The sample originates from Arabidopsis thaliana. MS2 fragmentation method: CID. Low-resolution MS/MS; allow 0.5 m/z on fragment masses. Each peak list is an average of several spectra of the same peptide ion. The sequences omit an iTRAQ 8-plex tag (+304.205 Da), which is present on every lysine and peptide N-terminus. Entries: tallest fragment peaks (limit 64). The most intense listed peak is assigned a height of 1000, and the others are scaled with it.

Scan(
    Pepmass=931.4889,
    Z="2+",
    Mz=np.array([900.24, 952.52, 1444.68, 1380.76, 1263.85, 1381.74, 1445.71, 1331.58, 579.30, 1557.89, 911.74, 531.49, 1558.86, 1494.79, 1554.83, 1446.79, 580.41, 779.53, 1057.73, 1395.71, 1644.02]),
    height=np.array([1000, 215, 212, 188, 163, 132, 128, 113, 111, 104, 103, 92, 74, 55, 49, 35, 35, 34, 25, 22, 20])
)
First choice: IIM(ox)TMPSYTSLER
Confidence in the match: low
Close rivals: IIMTM(ox)PSYTSLER - low
The peaks do not settle the modification site.
Protein match: Bifunctional L-3-cyanoalanine synthase/cysteine synthase C1, mitochondrial (CYSC1, Q9S757)
Taxon: Arabidopsis thaliana
Labelled peaks (best match): 531.49 = b2; 779.53 = b4; 952.52 = y8; 1331.58 = y11; 1444.68 = y12; 1558.86 = b11